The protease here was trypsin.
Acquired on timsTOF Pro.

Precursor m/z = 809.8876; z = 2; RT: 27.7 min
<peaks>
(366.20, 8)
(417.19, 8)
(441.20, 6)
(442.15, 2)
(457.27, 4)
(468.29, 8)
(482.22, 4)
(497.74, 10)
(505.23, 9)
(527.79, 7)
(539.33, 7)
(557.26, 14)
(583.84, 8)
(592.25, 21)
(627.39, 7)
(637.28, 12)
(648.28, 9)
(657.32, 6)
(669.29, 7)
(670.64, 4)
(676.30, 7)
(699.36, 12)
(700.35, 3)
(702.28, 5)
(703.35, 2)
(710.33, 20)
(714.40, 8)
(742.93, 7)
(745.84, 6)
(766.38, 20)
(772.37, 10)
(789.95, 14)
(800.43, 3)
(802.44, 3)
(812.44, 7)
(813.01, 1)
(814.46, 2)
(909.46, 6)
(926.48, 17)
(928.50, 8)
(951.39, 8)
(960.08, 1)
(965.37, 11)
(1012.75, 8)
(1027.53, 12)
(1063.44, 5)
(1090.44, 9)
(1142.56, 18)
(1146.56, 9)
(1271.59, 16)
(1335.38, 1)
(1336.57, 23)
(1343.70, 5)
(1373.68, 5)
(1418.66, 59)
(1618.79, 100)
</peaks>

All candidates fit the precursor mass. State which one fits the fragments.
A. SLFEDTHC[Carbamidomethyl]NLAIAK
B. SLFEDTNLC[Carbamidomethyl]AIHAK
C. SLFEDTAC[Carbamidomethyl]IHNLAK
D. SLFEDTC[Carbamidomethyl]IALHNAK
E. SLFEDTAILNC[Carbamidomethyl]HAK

Candidate B, SLFEDTNLC[Carbamidomethyl]AIHAK. Per candidate, the matched b and y ions number 6 for A, 10 for B, 6 for C, 6 for D and 6 for E.

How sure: 0.99
Marked peaks:
ion	m/z
y12	1418.66
b5	592.25
y13++	766.38
y10	1142.56
y8	926.48
y11	1271.59
y9	1027.53
y6	699.36
int. LFED	505.23
y4	468.29
y5	539.33
y7	812.44
y8-NH3	909.46
b9-NH3	1063.44